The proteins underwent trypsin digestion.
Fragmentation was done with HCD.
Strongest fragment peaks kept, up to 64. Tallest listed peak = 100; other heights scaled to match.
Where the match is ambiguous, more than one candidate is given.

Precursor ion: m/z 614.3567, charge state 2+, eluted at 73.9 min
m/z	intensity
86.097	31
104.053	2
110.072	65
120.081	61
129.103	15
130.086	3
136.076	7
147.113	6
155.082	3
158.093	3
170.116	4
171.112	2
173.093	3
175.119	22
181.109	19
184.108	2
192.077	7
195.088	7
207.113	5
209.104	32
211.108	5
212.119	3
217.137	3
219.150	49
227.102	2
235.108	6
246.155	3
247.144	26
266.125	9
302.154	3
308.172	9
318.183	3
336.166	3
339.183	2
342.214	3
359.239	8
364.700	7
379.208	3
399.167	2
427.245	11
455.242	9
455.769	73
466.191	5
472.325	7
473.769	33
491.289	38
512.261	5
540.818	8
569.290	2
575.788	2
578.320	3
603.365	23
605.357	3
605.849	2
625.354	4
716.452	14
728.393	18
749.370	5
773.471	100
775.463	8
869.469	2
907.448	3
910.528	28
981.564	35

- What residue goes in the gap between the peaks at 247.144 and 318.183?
  With a residue mass of 71.037, alanine (A) matches the gap of 71.039.

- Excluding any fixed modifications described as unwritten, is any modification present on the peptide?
  No, there is none to report.

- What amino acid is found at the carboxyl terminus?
  Residue: arginine (R).

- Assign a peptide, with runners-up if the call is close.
    FVAHGLMILAR: 0.99

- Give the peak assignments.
  * 86.097 = L/I immonium
* 104.053 = M immonium
* 110.072 = H immonium
* 120.081 = F immonium
* 158.093 = y1-NH3
* 171.112 = int(VA)
* 175.119 = y1
* 181.109 = int(AH-CO)
* 195.088 = int(HG)
* 209.104 = int(AH)
* 219.150 = a2
* 246.155 = y2
* 247.144 = b2
* 266.125 = int(AHG)
* 302.154 = int(GLM)
* 308.172 = int(VAH)
* 318.183 = b3
* 342.214 = y3-NH3
* 359.239 = y3
* 379.208 = int(AHGL)
* 427.245 = a4
* 455.242 = b4
* 455.769 = y8++
* 472.325 = y4
* 491.289 = y9++
* 512.261 = b5
* 540.818 = y10++
* 603.365 = y5
* 605.357 = precursor-H2O++
* 605.849 = precursor-NH3++
* 625.354 = b6
* 716.452 = y6
* 773.471 = y7
* 869.469 = b8
* 910.528 = y8
* 981.564 = y9

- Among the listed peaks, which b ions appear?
  b2, b3, b4, b5, b6 and b8.

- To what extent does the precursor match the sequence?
  Calc. m/z 614.3552, error +2.5 ppm.

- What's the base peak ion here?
  The peak at m/z 773.471 is y7: the last 7 residues (GLMILAR), charge 1+.